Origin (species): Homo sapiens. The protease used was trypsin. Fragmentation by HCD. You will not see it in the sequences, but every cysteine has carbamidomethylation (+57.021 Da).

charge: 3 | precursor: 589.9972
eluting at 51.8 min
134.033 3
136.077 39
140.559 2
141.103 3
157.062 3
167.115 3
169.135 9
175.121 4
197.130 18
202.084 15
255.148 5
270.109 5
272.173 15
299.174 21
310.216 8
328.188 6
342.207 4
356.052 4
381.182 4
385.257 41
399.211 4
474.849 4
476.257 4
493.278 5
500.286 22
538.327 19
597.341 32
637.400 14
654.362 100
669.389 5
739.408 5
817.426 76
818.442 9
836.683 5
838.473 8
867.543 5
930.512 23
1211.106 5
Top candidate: SNPVILN(+0.98)VLYGPDLPR
Certainty: 0.98
PTMs: deamidation on N7
Theoretical neutral mass: 1766.9567 Da
Error: +7.4 ppm
Backbone bonds with an ion: 10 of 15
From protein: Pregnancy-specific beta-1-glycoprotein 9 (PSG9, Q00887)
Residues: 321-336
Neutral mass: 1766.970 Da
Order not fixed by the main ion series: S1-N2, P3-N7
Peaks accounted for:
Y immonium 136.077
int(PV-CO) 169.135
y1 175.121
int(PV) 197.130
b2 202.084
y2-NH3 255.148
int(GPD) 270.109
y2 272.173
y5(2+) 299.174
int(PVI) 310.216
int(LN(+0.98)V) 328.188
int(ILN(+0.98)) 342.207
b4-NH3 381.182
y3 385.257
b5-H2O 493.278
y4 500.286
int(PVILN(+0.98)) 538.327
y5 597.341
int(PVILN(+0.98)V) 637.400
y6 654.362
b7 739.408
y7 817.426
b8 838.473
y8 930.512